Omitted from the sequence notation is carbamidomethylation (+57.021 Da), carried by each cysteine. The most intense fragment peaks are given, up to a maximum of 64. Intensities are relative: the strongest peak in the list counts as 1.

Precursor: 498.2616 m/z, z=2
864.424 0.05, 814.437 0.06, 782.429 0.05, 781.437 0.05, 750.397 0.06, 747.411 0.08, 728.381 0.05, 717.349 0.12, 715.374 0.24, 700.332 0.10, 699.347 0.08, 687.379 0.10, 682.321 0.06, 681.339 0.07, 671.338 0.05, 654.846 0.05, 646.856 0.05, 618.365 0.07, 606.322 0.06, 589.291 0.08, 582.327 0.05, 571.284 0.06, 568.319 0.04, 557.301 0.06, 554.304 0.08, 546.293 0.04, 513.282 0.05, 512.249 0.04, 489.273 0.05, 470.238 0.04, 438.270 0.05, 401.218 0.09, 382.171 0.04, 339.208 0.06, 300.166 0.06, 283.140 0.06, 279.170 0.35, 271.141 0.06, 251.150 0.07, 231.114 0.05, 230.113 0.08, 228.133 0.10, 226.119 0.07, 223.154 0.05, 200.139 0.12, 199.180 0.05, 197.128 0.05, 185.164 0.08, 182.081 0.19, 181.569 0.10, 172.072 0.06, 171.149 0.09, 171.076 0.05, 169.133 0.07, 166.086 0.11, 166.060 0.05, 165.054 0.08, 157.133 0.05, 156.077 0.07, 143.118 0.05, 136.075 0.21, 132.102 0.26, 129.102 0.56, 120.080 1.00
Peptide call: GNKTSTQFL (prob. 0.99)
Modifications: none
Elemental formula: C43H70N12O15
Precursor error: +0.3 ppm
Share of listed intensity explained: 37%
Backbone bonds with an ion: 6 of 8
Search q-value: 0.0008
Protein: AP-2 complex subunit alpha-2 (AP2A2, O94973)
Observed mass: 994.509 Da
Residues the ladder does not order: G1-N2, S5-T6
Identified fragments: y1 +L 132.102, y2 +F 279.170, b2 +GN 172.072, b3 +K 300.166, b4 +T 401.218, b6 +ST 589.291, b7 +Q 717.349, b8 +F 864.424, b3-NH3 283.140, b5-H2O 470.238, b6-H2O 571.284, b7-H2O 699.347, b7-NH3 700.332, Imm-F 120.080

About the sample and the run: Organism(s): Homo sapiens. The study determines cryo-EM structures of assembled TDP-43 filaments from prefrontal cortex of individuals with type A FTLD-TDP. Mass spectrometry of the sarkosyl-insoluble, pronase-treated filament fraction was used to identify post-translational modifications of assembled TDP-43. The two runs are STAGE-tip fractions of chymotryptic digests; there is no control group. Digestion was done with chymotrypsin. These are HCD spectra acquired on Orbitrap Eclipse.